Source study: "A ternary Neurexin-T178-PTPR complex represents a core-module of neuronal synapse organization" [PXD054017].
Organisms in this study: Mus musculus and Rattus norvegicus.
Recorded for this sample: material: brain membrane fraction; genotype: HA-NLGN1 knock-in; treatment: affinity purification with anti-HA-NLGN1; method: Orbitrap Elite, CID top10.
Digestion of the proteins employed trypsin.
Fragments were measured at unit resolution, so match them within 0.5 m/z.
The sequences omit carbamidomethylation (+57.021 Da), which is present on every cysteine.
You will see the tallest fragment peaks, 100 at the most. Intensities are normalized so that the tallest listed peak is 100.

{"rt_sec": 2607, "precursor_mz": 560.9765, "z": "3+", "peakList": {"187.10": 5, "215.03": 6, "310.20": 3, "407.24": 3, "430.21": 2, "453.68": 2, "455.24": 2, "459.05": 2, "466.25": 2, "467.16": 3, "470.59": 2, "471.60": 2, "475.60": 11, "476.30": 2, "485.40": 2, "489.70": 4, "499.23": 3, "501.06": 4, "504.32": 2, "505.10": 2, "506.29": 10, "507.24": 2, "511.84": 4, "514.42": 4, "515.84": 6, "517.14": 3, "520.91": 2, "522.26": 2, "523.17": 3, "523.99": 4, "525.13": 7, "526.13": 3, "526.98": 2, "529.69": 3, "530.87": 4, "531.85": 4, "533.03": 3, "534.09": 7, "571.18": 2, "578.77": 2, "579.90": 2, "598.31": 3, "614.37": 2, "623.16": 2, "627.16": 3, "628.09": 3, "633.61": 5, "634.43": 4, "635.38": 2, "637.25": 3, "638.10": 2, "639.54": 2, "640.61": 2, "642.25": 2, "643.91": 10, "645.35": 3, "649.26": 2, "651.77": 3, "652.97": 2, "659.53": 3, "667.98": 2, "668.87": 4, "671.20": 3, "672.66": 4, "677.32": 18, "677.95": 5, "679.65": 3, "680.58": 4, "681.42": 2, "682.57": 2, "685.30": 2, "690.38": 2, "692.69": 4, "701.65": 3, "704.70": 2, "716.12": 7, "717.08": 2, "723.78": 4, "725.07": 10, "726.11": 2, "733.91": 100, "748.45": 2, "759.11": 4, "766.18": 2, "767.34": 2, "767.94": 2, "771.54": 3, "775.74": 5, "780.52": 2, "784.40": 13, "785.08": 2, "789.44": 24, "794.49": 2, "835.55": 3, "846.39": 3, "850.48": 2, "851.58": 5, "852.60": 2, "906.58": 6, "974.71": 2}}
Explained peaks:
187.10,a2
215.03,b2
407.24,y3
506.29,y4
507.24,y4 13C
677.32,y12++
725.07,y13-H2O++
733.91,y13++
784.40,y14++
846.39,b8
Sequence: LTISKDTSSNQVFLK 99%
Chemical formula: C74H125N19O25
Theoretical neutral mass: 1679.9094 Da
Precursor mass error: -1.0 ppm
From protein: Anti-human Fc gamma receptor III 3G8 gamma heavy chain variable region (Q811U5)
Location: 69-83
Neutral mass: 1679.908 Da
Order not fixed by the main ion series: S4-S8, S9-Q11, F13-K15